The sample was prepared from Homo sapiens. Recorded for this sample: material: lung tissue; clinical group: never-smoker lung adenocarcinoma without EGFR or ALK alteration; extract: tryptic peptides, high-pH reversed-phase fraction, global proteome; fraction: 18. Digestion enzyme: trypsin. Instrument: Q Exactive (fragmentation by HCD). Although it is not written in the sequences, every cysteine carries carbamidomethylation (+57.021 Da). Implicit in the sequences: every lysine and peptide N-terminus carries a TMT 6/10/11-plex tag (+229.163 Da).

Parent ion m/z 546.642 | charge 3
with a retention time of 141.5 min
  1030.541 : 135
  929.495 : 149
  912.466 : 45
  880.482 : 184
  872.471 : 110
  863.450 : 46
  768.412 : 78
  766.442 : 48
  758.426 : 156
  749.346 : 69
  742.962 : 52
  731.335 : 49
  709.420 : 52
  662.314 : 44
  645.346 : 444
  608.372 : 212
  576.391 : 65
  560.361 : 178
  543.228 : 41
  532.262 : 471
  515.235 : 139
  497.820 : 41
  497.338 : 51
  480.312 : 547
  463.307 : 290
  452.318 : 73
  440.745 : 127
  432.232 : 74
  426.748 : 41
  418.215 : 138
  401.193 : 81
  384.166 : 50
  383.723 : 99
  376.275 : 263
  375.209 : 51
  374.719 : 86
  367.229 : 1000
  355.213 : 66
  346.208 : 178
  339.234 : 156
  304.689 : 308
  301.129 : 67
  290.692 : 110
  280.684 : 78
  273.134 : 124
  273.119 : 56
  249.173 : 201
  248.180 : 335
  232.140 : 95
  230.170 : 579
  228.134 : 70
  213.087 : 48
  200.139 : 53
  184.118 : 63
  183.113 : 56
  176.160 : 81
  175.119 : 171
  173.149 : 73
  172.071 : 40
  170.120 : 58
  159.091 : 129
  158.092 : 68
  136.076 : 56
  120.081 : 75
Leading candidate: HLQTGNLLNWGR
Confidence in the match: almost certain
Modified residues: only the fixed ones; Formula: C70[13C]4H117N22[15N]O19; Cleavages seen: 11 of 11; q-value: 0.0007; Protein match: Glutamate--cysteine ligase regulatory subunit (GCLM, P48507); Position in protein: 19-30; Specificity: one end was not made by the enzyme
Fragment matches: b1 367.229; whole tag 230.170; b2 480.312; y4 532.262; y5 645.346; b3^2 304.689; b3 608.372; b6 880.482; b4-H2O^2 346.208; y1 175.119; y6 758.426; a1 339.234; y8 929.495; y4-NH3 515.235; y3 418.215; y9 1030.541; imm W 159.091; b6^2 440.745; int. NW-CO 273.134; y7 872.471; b5^2 383.723; y2 232.140; b5-H2O^2 374.719; y3-NH3 401.193; b6-NH3^2 432.232; a2 452.318; int. NL 228.134; y1-NH3 158.092; int. NW 301.129; b4^2 355.213; b1^2 184.118; int. TGN 273.119; int. NL-CO 200.139; b4 709.420; b5-NH3^2 375.209; b5 766.442; b6-NH3 863.450; y8-NH3 912.466; int. GN 172.071